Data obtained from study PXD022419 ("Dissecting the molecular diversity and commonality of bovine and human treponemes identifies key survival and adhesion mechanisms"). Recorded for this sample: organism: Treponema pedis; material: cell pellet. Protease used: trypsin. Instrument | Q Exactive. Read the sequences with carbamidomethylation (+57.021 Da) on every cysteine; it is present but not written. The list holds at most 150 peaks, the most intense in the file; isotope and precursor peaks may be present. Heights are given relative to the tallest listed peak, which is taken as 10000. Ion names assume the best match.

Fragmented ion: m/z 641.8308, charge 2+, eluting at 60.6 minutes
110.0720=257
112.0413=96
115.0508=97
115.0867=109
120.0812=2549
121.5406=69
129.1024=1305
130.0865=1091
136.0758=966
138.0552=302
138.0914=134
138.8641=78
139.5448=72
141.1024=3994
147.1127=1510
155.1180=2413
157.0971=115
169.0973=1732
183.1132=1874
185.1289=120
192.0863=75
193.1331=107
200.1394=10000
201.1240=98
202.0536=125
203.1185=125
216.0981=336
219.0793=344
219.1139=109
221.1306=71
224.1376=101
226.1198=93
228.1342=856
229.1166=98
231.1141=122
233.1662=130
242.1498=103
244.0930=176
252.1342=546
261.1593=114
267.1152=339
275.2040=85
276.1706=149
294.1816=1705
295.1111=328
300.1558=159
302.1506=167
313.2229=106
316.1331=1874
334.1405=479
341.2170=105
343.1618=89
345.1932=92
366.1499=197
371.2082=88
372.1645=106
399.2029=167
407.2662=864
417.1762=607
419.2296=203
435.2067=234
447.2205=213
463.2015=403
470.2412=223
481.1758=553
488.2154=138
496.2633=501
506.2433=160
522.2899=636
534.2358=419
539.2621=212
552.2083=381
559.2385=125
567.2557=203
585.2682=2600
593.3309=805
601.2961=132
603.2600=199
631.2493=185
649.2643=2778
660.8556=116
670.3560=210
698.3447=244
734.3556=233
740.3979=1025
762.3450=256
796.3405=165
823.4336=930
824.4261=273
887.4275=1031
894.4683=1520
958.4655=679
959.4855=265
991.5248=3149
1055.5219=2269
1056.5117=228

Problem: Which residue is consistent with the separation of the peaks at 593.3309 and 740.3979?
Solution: The gap comes to 147.0670. The residue that fits is phenylalanine (F), residue mass 147.0684.

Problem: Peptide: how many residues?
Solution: The peptide has 11 residues.

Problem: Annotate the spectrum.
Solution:
  120.0812 immonium F
  129.1024 y1-H2O
  130.0865 y1-NH3
  141.1024 internal PA-CO
  147.1127 y1
  169.0973 internal PA
  200.1394 a2
  201.1240 internal DI-CO
  219.0793 internal AM[Oxidation]
  219.1139 internal FA
  228.1342 b2
  229.1166 internal DI
  233.1662 internal IF-CO
  261.1593 internal IF
  267.1152 internal M[Oxidation]F-CO
  276.1706 y2-H2O
  294.1816 y2
  295.1111 internal M[Oxidation]F
  300.1558 internal ADI
  316.1331 internal PAM[Oxidation]
  334.1405 internal FAD
  366.1499 internal AM[Oxidation]F
  407.2662 y3
  447.2205 internal FADI
  463.2015 internal PAM[Oxidation]F
  481.1758 internal M[Oxidation]FAD
  522.2899 y4
  534.2358 internal PAM[Oxidation]FA
  593.3309 y5
  649.2643 internal PAM[Oxidation]FAD
  740.3979 y6
  823.4336 y7-CH4SO
  887.4275 y7
  894.4683 y8-CH4SO
  958.4655 y8
  991.5248 y9-CH4SO
  1055.5219 y9

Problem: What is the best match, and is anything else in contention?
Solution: NIPAM[Oxidation]FADIFK - 99%

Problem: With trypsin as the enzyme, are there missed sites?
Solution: There are none.

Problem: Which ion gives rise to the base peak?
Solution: m/z 200.1394, ion a2, the first 2 residues (NI), charge 1+, minus CO.